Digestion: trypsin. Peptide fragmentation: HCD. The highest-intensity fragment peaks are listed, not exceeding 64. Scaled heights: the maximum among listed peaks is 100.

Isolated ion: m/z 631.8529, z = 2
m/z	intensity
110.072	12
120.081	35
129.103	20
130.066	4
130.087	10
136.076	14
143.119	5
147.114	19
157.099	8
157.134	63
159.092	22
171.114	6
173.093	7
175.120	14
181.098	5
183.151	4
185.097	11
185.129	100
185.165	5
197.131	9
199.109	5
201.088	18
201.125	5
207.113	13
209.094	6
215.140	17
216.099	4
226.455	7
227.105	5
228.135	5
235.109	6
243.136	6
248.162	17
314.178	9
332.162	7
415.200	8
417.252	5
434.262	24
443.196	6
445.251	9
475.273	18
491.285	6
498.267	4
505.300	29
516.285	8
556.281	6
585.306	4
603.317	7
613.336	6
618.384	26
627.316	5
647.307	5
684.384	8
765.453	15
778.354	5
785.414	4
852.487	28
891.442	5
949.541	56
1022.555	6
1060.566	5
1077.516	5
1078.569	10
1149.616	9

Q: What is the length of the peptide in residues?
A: It has 12 residues.

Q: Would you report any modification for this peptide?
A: No, nothing to report.

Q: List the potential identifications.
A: IAEPSFLASVTK
Assignment confidence: high

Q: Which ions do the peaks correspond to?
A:
185.129 → b(2)
157.134 → a(2)
949.541 → y(9)
120.081 → Imm-F
505.300 → y(5)
852.487 → y(8)
618.384 → y(6)
434.262 → y(4)
129.103 → y(1)-H2O
147.114 → y(1)
201.088 → AE internal
475.273 → y(9)++
248.162 → y(2)
765.453 → y(7)
207.113 → SF-CO internal
130.087 → y(1)-NH3
1149.616 → y(11)
516.285 → PSFLA internal
173.093 → AE-CO internal
332.162 → PSF internal
603.317 → PSFLAS internal
235.109 → SF internal
209.094 → EP-H2O internal
227.105 → EP internal
199.109 → EP-CO internal
201.125 → VT internal
627.316 → b(6)-H2O
1060.566 → y(10)-H2O